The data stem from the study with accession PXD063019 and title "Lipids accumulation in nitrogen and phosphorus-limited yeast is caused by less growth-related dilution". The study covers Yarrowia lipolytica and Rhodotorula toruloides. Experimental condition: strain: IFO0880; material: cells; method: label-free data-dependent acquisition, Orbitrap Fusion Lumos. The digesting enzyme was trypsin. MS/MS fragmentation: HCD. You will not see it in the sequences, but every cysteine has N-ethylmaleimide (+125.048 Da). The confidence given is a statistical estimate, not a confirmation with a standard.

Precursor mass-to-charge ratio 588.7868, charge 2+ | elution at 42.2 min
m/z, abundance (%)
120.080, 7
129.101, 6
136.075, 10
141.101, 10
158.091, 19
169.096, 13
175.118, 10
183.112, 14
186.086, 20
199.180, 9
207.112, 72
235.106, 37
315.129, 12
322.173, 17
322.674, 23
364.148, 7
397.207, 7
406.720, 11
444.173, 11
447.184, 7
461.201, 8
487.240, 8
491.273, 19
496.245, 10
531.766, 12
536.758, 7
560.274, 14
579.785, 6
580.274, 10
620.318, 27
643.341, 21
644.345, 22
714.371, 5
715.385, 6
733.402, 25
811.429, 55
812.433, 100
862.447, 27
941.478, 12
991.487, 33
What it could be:
  NAEEIEGMRK | very high
Modified residues: none | Precursor error: -1.2 ppm | Intensity explained: 34% | Bond coverage: 6 of 9 | Residues the ladder does not order: G7-K10
Fragment matches: y4 491.273 | y5 +E 620.318 | y6 +I 733.402 | y7 +E 862.447 | y8 +E 991.487 | y8++ 496.245 | y9++ +A 531.766 | b2 +NA 186.086 | b3 +E 315.129 | b4 +E 444.173 | y1-H2O 129.101 | y6-H2O 715.385 | y8-H2O++ 487.240 | a2 158.091 | precursor-H2O++ 579.785 | precursor-NH3++ 580.274